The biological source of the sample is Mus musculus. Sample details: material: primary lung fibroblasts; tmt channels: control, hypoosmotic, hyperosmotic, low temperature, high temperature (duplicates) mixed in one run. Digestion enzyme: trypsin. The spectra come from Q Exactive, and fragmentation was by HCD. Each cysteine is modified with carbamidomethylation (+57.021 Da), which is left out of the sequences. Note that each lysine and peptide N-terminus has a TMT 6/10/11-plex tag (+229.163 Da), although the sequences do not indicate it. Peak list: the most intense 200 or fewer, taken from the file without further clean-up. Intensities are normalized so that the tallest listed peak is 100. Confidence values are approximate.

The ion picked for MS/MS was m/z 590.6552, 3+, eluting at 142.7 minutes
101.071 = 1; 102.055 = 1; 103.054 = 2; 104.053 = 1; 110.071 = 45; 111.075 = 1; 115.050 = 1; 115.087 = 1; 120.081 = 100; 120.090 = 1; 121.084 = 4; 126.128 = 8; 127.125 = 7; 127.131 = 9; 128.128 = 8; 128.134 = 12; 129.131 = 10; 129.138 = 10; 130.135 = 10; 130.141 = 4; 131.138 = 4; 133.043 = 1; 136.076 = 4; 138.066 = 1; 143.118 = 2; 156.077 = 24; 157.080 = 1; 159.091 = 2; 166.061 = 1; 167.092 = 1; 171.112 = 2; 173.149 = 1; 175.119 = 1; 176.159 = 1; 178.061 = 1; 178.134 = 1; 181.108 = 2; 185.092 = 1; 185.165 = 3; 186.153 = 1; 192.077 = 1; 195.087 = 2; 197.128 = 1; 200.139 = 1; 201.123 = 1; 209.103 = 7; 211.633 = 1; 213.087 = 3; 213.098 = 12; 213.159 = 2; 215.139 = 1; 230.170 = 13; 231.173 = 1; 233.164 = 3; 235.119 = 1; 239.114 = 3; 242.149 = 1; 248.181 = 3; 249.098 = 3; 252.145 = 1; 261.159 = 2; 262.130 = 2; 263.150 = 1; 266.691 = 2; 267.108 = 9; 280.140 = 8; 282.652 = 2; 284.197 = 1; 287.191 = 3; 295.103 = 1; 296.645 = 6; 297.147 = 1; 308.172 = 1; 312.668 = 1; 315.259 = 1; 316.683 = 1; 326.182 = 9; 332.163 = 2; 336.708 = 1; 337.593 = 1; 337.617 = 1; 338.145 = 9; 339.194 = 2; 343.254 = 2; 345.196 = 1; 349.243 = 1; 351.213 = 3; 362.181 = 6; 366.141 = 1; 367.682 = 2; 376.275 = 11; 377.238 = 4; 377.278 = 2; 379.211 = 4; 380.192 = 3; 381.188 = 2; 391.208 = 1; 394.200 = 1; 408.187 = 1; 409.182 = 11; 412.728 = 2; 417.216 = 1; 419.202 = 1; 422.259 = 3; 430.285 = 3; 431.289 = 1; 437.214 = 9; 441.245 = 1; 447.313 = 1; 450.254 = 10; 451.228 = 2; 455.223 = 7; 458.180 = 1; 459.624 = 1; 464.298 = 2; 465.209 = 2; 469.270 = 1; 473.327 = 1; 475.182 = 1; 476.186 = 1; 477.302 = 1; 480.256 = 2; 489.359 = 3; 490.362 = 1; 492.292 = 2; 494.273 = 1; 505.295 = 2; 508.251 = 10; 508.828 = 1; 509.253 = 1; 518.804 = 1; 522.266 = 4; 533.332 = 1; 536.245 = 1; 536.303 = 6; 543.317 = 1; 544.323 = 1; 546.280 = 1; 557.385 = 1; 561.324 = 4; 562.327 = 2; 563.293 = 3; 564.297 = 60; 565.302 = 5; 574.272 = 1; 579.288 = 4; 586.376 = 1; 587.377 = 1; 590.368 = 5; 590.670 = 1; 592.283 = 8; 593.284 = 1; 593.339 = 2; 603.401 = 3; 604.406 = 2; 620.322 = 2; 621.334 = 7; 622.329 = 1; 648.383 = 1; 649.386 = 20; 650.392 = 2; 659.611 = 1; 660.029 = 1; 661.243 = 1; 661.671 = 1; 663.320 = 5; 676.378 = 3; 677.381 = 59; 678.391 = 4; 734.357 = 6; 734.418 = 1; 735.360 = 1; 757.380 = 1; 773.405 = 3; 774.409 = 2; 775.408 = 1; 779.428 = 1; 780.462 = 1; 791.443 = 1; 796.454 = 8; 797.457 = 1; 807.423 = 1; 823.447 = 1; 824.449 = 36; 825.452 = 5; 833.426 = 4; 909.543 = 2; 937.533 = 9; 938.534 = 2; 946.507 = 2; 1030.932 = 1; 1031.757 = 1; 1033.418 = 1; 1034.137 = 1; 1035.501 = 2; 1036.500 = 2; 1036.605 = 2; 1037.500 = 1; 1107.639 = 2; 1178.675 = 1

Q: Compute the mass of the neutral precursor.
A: That works out to 1768.944 Da: (m/z − 1.00728) × 3.

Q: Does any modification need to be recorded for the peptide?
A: None to report.

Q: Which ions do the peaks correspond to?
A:
y1	156.077
y2	213.098
y3	326.182
y4	455.223
y5	592.283
y5^2	296.645
y6	663.320
y6^2	332.163
y7	734.357
y7^2	367.682
y8	833.426
y8^2	417.216
y9	946.507
b1	287.191
b2	450.254
b3	564.297
b4	677.381
b5	824.449
b6	937.533
b7	1036.605
b8	1107.639
b9	1178.675
b12^2	779.428
y1-H2O	138.066
y2-H2O	195.087
y3-H2O	308.172
y4-H2O	437.214
y5-H2O	574.272
b5-NH3	807.423
a2	422.259
a3	536.303
a4	649.386
a5	796.454
a6	909.543
VA-CO internal	143.118
VA internal	171.112
AH-CO internal	181.108
IV-CO internal	185.165
AH internal	209.103
IV internal	213.159
LF-CO internal	233.164
HE-CO internal	239.114
VAA internal	242.149
HE-H2O internal	249.098
LF internal	261.159
HE internal	267.108
AAH internal	280.140
IVA internal	284.197
AHE internal	338.145
HEL-H2O internal	362.181
VAAH internal	379.211
HEL internal	380.192
AAHE internal	409.182
AHEL internal	451.228
Imm-E	102.055
Imm-H	110.071
Imm-F	120.081
Imm-Y	136.076
cleaved tag	230.170
reporter ion	126.128
reporter ion	127.125
reporter ion	127.131
reporter ion	128.128
reporter ion	128.134
reporter ion	129.131
reporter ion	129.138
reporter ion	130.135
reporter ion	130.141
reporter ion	131.138
Imm-H M+1	111.075
Imm-F M+1	121.084
y1 M+1	157.080
cleaved tag M+1	231.173
y5^2 M+1	297.147
b3 M+1	565.302
y5 M+1	593.284
a4 M+1	650.392
y7 M+1	735.360
a5 M+1	797.457
b5 M+1	825.452
b6 M+1	938.534

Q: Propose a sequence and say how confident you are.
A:
1) GYNLFIVAAHELGH | 0.99